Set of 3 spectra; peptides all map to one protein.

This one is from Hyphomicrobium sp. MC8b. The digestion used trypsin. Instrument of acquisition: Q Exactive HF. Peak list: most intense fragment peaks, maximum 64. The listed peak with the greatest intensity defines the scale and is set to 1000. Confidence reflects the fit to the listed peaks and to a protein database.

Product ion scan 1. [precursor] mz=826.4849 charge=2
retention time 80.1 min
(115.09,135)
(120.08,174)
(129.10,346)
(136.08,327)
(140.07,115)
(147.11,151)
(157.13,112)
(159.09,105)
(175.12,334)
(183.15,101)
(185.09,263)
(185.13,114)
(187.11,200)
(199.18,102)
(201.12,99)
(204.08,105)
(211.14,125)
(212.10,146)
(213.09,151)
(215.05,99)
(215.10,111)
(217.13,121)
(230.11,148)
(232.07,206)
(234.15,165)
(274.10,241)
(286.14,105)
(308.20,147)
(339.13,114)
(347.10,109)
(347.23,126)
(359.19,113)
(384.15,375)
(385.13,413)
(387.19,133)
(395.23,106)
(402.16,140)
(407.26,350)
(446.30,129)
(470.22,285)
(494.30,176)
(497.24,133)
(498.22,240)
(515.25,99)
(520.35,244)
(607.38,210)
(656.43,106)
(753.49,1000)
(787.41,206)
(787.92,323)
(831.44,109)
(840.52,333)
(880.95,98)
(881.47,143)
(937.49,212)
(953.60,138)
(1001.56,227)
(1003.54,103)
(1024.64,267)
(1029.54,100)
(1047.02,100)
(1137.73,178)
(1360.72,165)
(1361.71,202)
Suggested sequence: QTGDIIALSPPLVISK - very high, 99%
Labelled peaks:
147.11: y1
234.15: y2
347.23: y3
446.30: y4
656.43: y6
753.49: y7
840.52: y8
953.60: y9
1024.64: y10
1137.73: y11
230.11: b2
402.16: b4
515.25: b5
129.10: y1-H2O
212.10: b2-H2O
213.09: b2-NH3
384.15: b4-H2O
385.13: b4-NH3
497.24: b5-H2O
498.22: b5-NH3
881.47: b9-H2O
274.10: TGD internal
286.14: GDI internal
308.20: PPL internal
387.19: TGDI internal
395.23: LSPP internal
407.26: PPLV internal
520.35: PPLVI internal
607.38: PPLVIS internal

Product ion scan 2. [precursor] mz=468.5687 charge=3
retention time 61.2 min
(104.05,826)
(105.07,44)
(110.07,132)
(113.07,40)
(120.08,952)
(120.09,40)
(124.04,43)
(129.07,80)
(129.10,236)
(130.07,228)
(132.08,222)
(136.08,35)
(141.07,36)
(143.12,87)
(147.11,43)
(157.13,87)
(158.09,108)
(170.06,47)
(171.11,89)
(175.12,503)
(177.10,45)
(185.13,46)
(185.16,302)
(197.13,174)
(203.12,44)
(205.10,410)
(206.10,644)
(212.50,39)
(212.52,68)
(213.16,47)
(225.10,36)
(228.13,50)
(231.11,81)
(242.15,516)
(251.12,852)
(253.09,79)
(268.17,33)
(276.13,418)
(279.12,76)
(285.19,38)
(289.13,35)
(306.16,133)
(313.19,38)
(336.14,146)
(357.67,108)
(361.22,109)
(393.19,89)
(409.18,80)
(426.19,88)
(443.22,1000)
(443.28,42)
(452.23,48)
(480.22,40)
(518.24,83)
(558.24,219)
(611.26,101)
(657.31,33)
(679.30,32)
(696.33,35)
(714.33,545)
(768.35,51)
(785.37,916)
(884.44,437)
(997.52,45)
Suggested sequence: MFGALVAGVDHMR - very high, 99%
Labelled peaks:
175.12: y1
306.16: y2
443.22: y3
558.24: y4
657.31: y5
714.33: y6
357.67: y6^2
785.37: y7
393.19: y7^2
884.44: y8
997.52: y9
279.12: b2
336.14: b3
158.09: y1-NH3
289.13: y2-NH3
426.19: y3-NH3
768.35: y7-NH3
251.12: a2
129.07: GA internal
143.12: VA-CO internal
157.13: AL-CO internal
171.11: VA internal
177.10: FG-CO internal
185.13: AL internal
185.16: LV-CO internal
205.10: FG internal
213.16: LV internal
225.10: DH-CO internal
228.13: VAG internal
242.15: GAL internal
253.09: DH internal
276.13: FGA internal
104.05: imm M
110.07: imm H
120.08: imm F

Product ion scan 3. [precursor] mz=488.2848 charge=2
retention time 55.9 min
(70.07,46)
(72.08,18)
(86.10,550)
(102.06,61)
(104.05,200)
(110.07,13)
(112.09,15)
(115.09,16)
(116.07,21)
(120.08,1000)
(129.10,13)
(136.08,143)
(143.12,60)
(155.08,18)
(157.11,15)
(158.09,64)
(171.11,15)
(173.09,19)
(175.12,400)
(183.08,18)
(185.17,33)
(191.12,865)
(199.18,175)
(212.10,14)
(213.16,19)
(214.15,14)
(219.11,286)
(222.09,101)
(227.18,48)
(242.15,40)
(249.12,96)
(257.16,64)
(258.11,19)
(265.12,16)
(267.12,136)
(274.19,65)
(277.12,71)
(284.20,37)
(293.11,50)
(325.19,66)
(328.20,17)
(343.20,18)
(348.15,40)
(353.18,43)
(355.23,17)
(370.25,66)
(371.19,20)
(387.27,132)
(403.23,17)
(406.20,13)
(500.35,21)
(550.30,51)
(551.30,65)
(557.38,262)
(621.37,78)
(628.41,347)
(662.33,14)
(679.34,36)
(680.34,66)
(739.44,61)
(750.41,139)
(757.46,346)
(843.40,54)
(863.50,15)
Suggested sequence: AFEAGLLVR - very high, 99%
Labelled peaks:
175.12: y1
274.19: y2
387.27: y3
500.35: y4
557.38: y5
628.41: y6
757.46: y7
219.11: b2
348.15: b3
157.11: y1-H2O
158.09: y1-NH3
257.16: y2-NH3
370.25: y3-NH3
739.44: y7-H2O
191.12: a2
143.12: GL-CO internal
171.11: GL internal
185.17: LV-CO internal
199.18: LL-CO internal
213.16: LV internal
227.18: LL internal
242.15: AGL internal
249.12: FE-CO internal
258.11: EAG internal
277.12: FE internal
284.20: GLL internal
355.23: AGLL internal
371.19: EAGL internal
72.08: imm V
86.10: imm L/I
102.06: imm E
112.09: imm R-NH3
120.08: imm F

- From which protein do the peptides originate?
  Beta-alanine--pyruvate transaminase (SAMN04488557_1915, A0A1I7NFI6, Hyphomicrobium facile).

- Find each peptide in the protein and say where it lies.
  MFGALVAGVDHMR (165-177), AFEAGLLVR (398-406), QTGDIIALSPPLVISK (407-422).

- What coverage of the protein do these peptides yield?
  They cover 9% of the protein, 38 of its 440 residues.